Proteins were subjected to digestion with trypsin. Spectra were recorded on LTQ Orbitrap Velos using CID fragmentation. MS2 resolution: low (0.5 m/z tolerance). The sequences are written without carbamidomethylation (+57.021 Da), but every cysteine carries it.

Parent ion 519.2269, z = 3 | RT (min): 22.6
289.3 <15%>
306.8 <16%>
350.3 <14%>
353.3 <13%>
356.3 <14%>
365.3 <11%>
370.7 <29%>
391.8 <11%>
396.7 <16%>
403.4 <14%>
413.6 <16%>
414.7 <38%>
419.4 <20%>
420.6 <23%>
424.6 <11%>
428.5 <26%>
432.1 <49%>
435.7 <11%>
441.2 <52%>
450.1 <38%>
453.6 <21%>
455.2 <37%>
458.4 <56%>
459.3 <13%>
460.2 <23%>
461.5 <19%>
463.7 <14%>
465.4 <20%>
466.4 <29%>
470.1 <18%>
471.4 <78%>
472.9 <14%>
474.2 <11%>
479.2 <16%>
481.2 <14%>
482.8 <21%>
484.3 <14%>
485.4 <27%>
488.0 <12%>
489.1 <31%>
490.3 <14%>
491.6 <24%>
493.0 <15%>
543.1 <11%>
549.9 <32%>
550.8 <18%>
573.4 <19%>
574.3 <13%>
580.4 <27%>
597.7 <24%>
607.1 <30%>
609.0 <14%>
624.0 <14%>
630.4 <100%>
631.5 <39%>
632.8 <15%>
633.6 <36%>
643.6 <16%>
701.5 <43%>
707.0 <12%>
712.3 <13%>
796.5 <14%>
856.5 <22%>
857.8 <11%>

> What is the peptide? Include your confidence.
SGM(ox)CKAGFAGDDAPR - 99%

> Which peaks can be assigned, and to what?
428.5 = b8(2+), 453.6 = y9(2+), 458.4 = y4, 459.3 = y4 iso1, 471.4 = y13(3+), 489.1 = y10(2+), 549.9 = b11(2+), 573.4 = y5, 580.4 = b5, 630.4 = y6, 631.5 = y6 iso1, 701.5 = y7